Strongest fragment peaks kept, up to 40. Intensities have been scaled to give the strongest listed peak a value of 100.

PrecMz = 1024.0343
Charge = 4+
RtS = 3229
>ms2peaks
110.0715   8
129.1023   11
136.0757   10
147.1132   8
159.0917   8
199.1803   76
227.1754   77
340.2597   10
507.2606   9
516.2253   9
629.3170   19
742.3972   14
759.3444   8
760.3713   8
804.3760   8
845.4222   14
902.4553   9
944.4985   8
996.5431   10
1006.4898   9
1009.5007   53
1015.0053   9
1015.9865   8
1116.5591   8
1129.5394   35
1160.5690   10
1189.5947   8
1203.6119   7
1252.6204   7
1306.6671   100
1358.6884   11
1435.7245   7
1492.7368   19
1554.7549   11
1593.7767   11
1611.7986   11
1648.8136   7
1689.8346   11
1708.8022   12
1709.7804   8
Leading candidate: LILTSSASVIFEGVDIKN[+0.9840]GTEDLPYATKPIDYYTETK (confidence 35%) / LILTSSASVIFEGVDIKNGTEDLPYATKPIDYYTETK selected as M+1 (confidence 35%)
Neutral mass: 4092.108 Da
Matched peaks, taking the likeliest candidate:
| m/z | ion |
|---|---|
| 147.11 | y1 |
| 804.38 | y6 |
| 1129.54 | y9 |
| 629.32 | y10(2+) |
| 1358.69 | y11 |
| 1689.83 | y14 |
| 845.42 | y14(2+) |
| 1554.75 | y27(2+) |
| 227.18 | b2 |
| 340.26 | b3 |
| 129.10 | y1-18 |
| 1015.01 | y17-18(2+) |
| 199.18 | a2 |
| 136.08 | immonium Y |

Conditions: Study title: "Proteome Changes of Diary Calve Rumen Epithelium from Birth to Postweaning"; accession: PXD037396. Sample species: Bos taurus. The sample: strain: Holstein; material: rumen epithelium. Proteins were subjected to digestion with trypsin. Spectra were acquired by HCD fragmentation; the instrument was Q Exactive HF.